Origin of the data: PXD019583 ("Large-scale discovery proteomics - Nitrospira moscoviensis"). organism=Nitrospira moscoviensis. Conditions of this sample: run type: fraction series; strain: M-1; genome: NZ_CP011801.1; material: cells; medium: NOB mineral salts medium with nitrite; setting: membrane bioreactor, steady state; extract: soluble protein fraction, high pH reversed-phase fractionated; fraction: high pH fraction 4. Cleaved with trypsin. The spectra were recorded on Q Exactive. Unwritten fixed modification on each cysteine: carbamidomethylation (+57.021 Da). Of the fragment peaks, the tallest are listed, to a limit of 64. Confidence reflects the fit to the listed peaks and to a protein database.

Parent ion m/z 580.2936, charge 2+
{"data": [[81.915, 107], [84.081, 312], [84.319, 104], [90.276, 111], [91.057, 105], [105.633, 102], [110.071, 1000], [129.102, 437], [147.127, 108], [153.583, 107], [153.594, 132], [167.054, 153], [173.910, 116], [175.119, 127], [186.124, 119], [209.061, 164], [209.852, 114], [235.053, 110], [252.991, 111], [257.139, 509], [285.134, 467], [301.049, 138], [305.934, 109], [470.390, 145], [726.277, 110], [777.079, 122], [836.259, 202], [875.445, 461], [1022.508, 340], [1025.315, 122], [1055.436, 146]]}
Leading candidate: HFSSAVSPATR
ID confidence: fairly high
Modifications: none; Chemical formula: C50H78N16O16; Theoretical neutral mass: 1158.5782 Da; Precursor error: -4.8 ppm; Matched intensity: 45%; Organism: Nitrospira moscoviensis; Observed mass: 1158.573 Da; Order not shown by the fragments: S3-T10
Peak identities:
ion	m/z
immonium H	110.07
y1	175.12
a2	257.14
b2	285.13
y9	875.45
y10	1022.51